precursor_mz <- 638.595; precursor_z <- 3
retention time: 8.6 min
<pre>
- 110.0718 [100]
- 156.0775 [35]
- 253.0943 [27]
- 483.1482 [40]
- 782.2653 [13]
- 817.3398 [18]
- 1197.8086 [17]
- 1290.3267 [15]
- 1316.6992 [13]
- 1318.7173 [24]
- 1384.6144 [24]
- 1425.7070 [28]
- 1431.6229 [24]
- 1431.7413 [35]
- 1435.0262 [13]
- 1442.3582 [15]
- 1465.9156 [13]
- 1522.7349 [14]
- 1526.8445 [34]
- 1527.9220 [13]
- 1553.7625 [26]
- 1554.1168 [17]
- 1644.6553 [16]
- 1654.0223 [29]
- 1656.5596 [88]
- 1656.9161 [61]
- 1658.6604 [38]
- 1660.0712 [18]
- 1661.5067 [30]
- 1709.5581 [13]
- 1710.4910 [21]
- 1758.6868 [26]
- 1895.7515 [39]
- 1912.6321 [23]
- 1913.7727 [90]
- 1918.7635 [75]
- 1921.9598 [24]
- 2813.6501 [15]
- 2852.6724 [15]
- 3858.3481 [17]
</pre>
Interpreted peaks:
110.0718  H immonium
156.0775  y1
253.0943  b2
483.1482  b4
782.2653  b7
817.3398  y7
1431.6229  y13
1644.6553  b15
1758.6868  b16
1913.7727  p
Top candidate: HDDDPSDTTIDHTGHNH (good, 90%)
Modified residues: none
Calculated mass: 1912.7572 Da
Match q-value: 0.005
Protein match: Filaggrin-like (CELE_F40F8.5, H2L2A2)
Measured neutral mass: 1912.763 Da
Order not fixed by the main ion series: H1-D2, P5-D7, T8-I10, D11-H15

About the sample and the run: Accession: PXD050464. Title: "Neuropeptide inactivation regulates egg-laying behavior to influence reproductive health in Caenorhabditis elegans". organism=Caenorhabditis elegans. The study uses mass spectrometry-based peptidomics of whole C. elegans to screen for neuropeptidases and profile their in vivo specificity against endogenous neuropeptides. NEP-2, a neprilysin ortholog, was identified as regulating specific neuropeptides, including those of the egg-laying circuit. The peptides were analyzed without enzymatic digestion. Instrument | Q Exactive.